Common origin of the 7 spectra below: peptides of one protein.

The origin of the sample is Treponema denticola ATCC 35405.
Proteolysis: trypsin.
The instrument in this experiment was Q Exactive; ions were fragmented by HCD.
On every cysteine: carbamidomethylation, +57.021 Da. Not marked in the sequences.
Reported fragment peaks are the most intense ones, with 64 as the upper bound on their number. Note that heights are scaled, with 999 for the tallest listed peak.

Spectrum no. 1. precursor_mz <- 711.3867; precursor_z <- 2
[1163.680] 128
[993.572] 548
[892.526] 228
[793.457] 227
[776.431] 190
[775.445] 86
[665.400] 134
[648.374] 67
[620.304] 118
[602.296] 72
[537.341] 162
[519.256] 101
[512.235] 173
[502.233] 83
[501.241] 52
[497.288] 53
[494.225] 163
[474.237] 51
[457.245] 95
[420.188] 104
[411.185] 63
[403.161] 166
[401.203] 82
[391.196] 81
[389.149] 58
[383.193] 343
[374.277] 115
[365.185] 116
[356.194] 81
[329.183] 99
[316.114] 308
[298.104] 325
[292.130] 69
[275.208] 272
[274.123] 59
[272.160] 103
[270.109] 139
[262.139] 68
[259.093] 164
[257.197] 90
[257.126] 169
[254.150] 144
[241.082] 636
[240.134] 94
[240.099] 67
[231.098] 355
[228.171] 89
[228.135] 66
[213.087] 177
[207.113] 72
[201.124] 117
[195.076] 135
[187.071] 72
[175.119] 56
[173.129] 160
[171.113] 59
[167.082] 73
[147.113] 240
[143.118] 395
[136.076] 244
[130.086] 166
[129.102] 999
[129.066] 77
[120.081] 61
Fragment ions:
y1	147.113
y2	275.208
y3	374.277
y4	537.341
y5	665.400
y6	793.457
y7	892.526
y8	993.572
y8 2+	497.288
y10	1163.680
b2	259.093
b3	316.114
y1-H2O	129.102
y1-NH3	130.086
y2-H2O	257.197
y5-NH3	648.374
y6-NH3	776.431
b2-H2O	241.082
b3-H2O	298.104
b4-H2O	411.185
b5-H2O	512.235
a2	231.098
GI-CO internal	143.118
GI internal	171.113
TV-CO internal	173.129
EG internal	187.071
TV internal	201.124
VQ internal	228.135
VK internal	228.171
GIT-H2O internal	254.150
QQ internal	257.126
GIT internal	272.160
QY internal	292.130
TVQ internal	329.183
VQQ internal	356.194
QYV internal	391.196
EGIT internal	401.203
QQY internal	420.188
VQQY internal	519.256
imm(Y)	136.076
Top candidate: EEGITVQQYVKK (confidence 99%)

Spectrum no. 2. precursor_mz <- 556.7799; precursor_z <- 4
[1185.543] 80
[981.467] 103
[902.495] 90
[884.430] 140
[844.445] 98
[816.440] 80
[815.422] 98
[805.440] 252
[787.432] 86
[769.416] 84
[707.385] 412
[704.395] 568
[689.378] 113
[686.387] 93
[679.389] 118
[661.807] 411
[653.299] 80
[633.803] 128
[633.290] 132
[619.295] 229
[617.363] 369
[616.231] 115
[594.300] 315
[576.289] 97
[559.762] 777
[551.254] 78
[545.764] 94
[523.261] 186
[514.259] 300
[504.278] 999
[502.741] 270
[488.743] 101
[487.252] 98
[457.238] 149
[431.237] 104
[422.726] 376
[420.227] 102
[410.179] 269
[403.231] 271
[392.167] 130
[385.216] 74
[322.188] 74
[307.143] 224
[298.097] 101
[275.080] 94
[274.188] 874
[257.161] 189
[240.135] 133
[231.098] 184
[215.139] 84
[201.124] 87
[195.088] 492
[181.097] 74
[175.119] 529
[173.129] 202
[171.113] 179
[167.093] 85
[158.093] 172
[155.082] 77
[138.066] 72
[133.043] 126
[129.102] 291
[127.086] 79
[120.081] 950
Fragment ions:
y1	175.119
y2	274.188
y3	403.231
y4	504.278
y5	617.363
y6	704.395
y7	805.440
y8	902.495
b2	195.088
b5	410.179
b6	523.261
b7	594.300
b8	707.385
b9	844.445
b9 2+	422.726
b10 2+	502.741
b11 2+	559.762
b13 2+	661.807
y1-NH3	158.093
y2-NH3	257.161
y3-H2O	385.216
y4-NH3	487.252
y6-H2O	686.387
y7-H2O	787.432
b5-H2O	392.167
b7-H2O	576.289
b8-H2O	689.378
b11-NH3 2+	551.254
b13-NH3 2+	653.299
a2	167.093
a8	679.389
GP-CO internal	127.086
GP internal	155.082
SL-CO internal	173.129
SL internal	201.124
TI internal	215.139
TE internal	231.098
CN internal	275.080
HC internal	298.097
ALH internal	322.188
imm(F)	120.081
imm(C(cam))	133.043
Top candidate: HGGGTIALHCNFGPTSLTEVR (confidence 99%)

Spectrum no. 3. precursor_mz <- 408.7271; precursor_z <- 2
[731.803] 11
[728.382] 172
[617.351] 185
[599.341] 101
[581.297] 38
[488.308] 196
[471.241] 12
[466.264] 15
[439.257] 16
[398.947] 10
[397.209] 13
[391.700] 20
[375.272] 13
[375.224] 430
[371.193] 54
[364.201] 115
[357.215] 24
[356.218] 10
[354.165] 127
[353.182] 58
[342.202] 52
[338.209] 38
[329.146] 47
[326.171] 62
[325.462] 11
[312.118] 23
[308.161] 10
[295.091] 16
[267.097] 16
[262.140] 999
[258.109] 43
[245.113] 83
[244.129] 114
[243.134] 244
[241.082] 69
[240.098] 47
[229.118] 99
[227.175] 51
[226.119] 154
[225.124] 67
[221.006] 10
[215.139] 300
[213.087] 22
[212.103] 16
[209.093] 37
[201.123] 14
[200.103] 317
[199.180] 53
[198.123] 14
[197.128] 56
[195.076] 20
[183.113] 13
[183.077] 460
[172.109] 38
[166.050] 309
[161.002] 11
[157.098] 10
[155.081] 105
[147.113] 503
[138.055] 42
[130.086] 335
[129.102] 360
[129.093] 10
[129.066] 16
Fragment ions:
y1	147.113
y2	262.140
y3	375.224
y4	488.308
y5	617.351
b2	200.103
b3	329.146
y1-H2O	129.102
y1-NH3	130.086
y2-H2O	244.129
y2-NH3	245.113
y3-H2O	357.215
y5-H2O	599.341
y6-NH3	728.382
y6-H2O 2+	364.201
b2-NH3	183.077
b3-NH3	312.118
a2	172.109
LL-CO internal	199.180
LD-CO internal	201.123
EL-CO internal	215.139
EL-H2O internal	225.124
LL internal	227.175
LD internal	229.118
QE-H2O internal	240.098
EL internal	243.134
QE internal	258.109
ELL-H2O internal	338.209
LLD internal	342.202
QEL-H2O internal	353.182
ELL internal	356.218
QEL internal	371.193
Top candidate: AQELLDK (confidence 98%)

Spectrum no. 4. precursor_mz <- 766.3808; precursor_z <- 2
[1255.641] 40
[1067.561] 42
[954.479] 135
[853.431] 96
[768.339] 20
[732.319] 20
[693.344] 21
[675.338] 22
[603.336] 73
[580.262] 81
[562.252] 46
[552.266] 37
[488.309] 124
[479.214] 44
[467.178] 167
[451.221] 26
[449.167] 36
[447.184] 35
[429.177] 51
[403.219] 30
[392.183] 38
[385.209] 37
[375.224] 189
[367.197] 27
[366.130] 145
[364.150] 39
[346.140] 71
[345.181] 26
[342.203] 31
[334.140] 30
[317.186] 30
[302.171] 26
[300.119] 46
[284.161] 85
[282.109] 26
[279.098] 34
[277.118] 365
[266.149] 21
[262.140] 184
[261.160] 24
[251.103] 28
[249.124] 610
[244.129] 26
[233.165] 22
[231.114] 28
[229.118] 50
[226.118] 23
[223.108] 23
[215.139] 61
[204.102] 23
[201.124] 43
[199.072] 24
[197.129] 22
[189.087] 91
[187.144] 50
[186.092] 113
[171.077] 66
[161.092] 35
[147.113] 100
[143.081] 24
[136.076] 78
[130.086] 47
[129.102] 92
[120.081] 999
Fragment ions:
y1	147.113
y2	262.140
y3	375.224
y4	488.309
y5	603.336
y7	853.431
y8	954.479
y9	1067.561
y11	1255.641
b2	277.118
b3	364.150
y1-H2O	129.102
y1-NH3	130.086
y2-H2O	244.129
b3-H2O	346.140
b4-H2O	447.184
a2	249.124
ST-CO internal	161.092
ST-H2O internal	171.077
TL-CO internal	187.144
ST internal	189.087
TL-H2O internal	197.129
DI-CO internal	201.124
TL internal	215.139
SY-CO internal	223.108
DI internal	229.118
SY internal	251.103
YD internal	279.098
STL-H2O internal	284.161
STL internal	302.171
DIL internal	342.203
SYD internal	366.130
YDI internal	392.183
STLT internal	403.219
TSYD internal	467.178
SYDI internal	479.214
imm(F)	120.081
imm(Y)	136.076
Top candidate: FESTLTSYDILDK (confidence 99%)

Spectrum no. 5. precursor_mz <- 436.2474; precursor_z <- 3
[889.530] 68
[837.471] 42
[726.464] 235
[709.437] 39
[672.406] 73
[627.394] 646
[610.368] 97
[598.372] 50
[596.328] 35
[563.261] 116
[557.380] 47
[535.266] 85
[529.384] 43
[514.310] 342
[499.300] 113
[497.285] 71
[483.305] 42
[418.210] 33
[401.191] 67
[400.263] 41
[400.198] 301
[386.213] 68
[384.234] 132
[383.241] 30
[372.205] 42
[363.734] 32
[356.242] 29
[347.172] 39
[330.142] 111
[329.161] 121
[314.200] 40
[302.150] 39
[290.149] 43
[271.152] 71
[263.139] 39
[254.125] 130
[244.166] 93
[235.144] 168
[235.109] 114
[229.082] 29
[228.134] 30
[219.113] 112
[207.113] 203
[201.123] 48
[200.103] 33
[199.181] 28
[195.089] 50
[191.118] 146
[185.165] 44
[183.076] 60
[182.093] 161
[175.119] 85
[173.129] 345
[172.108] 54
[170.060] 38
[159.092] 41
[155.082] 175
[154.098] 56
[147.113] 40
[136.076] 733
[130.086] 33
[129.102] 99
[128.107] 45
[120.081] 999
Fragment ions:
y1	147.113
y2	244.166
y3	400.263
y4	514.310
y5	627.394
y5 2+	314.200
y6	726.464
y6 2+	363.734
y7	889.530
b2	200.103
b3	347.172
b4	418.210
y1-H2O	129.102
y1-NH3	130.086
y3-NH3	383.241
y4-NH3	497.285
y5-NH3	610.368
y6-NH3	709.437
b2-H2O	182.093
b2-NH3	183.076
b3-H2O	329.161
b3-NH3	330.142
b4-H2O	400.198
b5-H2O	563.261
a2	172.108
AF-CO internal	191.118
AY-CO internal	207.113
AF internal	219.113
LN internal	228.134
AY internal	235.109
YV-CO internal	235.144
YV internal	263.139
NR internal	271.152
AFA internal	290.149
LNR internal	384.234
VLNR internal	483.305
imm(F)	120.081
imm(Y)	136.076
Top candidate: QAFAYVLNRPK (confidence 99%)

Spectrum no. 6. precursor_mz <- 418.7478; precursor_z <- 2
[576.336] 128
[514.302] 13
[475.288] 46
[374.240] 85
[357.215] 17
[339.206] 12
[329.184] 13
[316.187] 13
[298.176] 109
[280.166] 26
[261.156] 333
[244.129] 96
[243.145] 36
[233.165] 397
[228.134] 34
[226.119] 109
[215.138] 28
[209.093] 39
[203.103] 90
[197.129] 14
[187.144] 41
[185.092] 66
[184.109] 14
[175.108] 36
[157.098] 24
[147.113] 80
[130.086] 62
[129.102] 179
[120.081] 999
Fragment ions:
y1	147.113
y3	374.240
y4	475.288
b2	261.156
b5	576.336
y1-H2O	129.102
y1-NH3	130.086
y2-H2O	243.145
y2-NH3	244.129
y3-NH3	357.215
a2	233.165
TT-CO internal	175.108
TT-H2O internal	185.092
IT-CO internal	187.144
IT-H2O internal	197.129
TT internal	203.103
IT internal	215.138
IN internal	228.134
ITT-H2O internal	298.176
ITT internal	316.187
TIN internal	329.184
imm(F)	120.081
Top candidate: FITTINK (confidence 99%)

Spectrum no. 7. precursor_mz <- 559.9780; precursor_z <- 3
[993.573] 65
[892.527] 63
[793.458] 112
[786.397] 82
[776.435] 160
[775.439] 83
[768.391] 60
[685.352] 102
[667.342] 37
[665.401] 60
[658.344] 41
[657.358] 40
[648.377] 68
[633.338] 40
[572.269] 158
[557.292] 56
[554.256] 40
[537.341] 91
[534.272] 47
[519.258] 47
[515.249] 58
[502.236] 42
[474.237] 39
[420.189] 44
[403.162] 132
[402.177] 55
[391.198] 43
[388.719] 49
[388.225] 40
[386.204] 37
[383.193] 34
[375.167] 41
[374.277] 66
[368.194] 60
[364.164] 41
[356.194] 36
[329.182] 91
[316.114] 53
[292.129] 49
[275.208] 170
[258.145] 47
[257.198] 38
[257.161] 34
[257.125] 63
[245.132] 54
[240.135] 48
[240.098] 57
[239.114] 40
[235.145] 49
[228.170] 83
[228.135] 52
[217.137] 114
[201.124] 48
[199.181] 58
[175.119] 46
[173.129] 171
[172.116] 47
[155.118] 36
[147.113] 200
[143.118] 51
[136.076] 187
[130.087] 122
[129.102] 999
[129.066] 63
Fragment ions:
y1	147.113
y2	275.208
y3	374.277
y4	537.341
y5	665.401
y6	793.458
y7	892.527
y8	993.573
y13 2+	775.439
b2	129.066
b3	257.161
b4	386.204
b5	515.249
b6	572.269
b7	685.352
b8	786.397
y1-H2O	129.102
y1-NH3	130.087
y2-H2O	257.198
y5-NH3	648.377
y6-NH3	776.435
y6-NH3 2+	388.719
b3-NH3	240.135
b4-H2O	368.194
b6-H2O	554.256
b7-H2O	667.342
b8-H2O	768.391
a7	657.358
TV-CO internal	173.129
TV internal	201.124
VQ internal	228.135
VK internal	228.170
QQ internal	257.125
KE internal	258.145
QY internal	292.129
EEG internal	316.114
AKE internal	329.182
VQQ internal	356.194
QYV internal	391.198
QQY internal	420.189
VQQY internal	519.258
imm(Y)	136.076
Top candidate: GAKEEGITVQQYVKK (confidence 99%)

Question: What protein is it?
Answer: Peptide ABC transporter, peptide-binding protein OppA (oppA, Q73NT1).

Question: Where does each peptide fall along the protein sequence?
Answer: GAKEEGITVQQYVKK (183-197), EEGITVQQYVKK (186-197), HGGGTIALHCNFGPTSLTEVR (285-305), QAFAYVLNRPK (306-316), FESTLTSYDILDK (357-369), AQELLDK (382-388), FITTINK (543-549).

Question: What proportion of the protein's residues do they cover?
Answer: covered=74; length=591 residues; coverage=13%